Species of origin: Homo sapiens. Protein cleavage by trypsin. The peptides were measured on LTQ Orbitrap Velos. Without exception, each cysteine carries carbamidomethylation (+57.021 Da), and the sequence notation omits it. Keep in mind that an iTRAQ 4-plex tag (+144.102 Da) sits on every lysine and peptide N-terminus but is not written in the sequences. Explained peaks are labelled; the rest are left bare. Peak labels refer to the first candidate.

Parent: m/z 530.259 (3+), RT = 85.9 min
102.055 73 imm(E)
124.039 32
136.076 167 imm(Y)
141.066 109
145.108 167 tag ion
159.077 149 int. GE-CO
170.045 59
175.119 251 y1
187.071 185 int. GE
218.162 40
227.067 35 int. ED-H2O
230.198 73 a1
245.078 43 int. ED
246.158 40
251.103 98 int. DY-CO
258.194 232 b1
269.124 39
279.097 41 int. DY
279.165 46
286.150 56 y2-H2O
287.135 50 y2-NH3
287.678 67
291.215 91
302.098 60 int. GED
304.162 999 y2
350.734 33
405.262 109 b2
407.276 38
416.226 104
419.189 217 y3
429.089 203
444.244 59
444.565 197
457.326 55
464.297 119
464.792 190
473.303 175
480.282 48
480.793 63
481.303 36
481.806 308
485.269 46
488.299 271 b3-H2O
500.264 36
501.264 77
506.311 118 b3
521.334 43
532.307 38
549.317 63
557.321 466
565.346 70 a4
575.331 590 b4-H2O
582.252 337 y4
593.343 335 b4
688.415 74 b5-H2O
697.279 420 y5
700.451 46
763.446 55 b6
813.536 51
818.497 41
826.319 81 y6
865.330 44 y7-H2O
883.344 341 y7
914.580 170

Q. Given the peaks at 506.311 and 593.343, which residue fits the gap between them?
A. The distance between the peaks is 87.032, which fits the residue mass of serine (S), 87.032.

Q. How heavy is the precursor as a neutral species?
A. Multiplying (m/z − 1.00728) by 3 gives a neutral mass of 1587.755 Da.

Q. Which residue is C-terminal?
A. It is arginine (R).

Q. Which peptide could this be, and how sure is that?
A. IFTSIGEDYDER [0.99]

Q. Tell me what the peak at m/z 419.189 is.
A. m/z 419.189 = y3; the last 3 residues (DER), charge 1+.

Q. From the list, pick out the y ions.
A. y1, y2, y3, y4, y5, y6 and y7.

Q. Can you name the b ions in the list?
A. b1, b2, b3, b4 and b6.

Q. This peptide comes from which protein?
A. Prohibitin 1 (PHB1, P35232), residues 106 to 117.